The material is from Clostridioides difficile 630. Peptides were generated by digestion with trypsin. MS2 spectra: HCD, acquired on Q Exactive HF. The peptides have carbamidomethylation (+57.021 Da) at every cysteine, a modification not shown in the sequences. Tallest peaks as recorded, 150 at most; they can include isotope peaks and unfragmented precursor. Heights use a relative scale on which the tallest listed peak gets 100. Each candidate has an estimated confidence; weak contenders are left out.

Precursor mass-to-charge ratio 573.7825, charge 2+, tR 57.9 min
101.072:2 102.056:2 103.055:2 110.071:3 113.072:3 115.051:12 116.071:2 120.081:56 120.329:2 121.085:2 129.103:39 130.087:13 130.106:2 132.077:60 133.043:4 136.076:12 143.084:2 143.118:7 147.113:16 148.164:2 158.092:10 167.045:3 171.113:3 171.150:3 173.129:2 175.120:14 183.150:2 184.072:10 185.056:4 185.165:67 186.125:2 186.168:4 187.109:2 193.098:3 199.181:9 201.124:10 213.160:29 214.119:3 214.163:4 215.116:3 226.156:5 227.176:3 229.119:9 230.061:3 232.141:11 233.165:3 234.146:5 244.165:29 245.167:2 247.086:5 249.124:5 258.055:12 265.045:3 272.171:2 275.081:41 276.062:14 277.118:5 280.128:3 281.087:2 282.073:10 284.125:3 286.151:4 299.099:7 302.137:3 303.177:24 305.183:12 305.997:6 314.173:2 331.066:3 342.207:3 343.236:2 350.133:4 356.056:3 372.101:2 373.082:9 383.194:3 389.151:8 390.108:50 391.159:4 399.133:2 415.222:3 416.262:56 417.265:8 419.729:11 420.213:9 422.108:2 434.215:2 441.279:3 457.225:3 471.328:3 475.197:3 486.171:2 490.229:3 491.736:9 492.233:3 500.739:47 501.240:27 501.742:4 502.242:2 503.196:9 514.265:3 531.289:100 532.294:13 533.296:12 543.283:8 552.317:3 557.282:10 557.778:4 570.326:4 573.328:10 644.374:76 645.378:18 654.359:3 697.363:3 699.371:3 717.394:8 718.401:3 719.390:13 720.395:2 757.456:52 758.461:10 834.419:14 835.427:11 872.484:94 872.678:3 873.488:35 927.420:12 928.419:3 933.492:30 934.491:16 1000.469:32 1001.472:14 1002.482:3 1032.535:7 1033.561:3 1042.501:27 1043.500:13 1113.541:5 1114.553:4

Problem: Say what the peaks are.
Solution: 175.120 = y1, 232.141 = y2, 303.177 = y3, 416.262 = y4, 531.289 = y5, 644.374 = y6, 757.456 = y7, 872.484 = y8, 275.081 = b2, 390.108 = b3, 503.196 = b4, 158.092 = y1-NH3, 215.116 = y2-NH3, 286.151 = y3-NH3, 514.265 = y5-NH3, 314.173 = y6-NH3 2+, 258.055 = b2-NH3, 372.101 = b3-H2O, 373.082 = b3-NH3, 486.171 = b4-NH3, 247.086 = a2, 475.197 = a4, 199.181 = LI-CO internal, 201.124 = DL-CO internal, 227.176 = LI internal, 229.119 = DL internal, 389.151 = CDL internal, 133.043 = imm(C(cam)), 417.265 = y4 isotope, 532.294 = y5 isotope, 645.378 = y6 isotope, 758.461 = y7 isotope, 873.488 = y8 isotope

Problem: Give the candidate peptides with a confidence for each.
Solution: NCDLIDIAGR - confident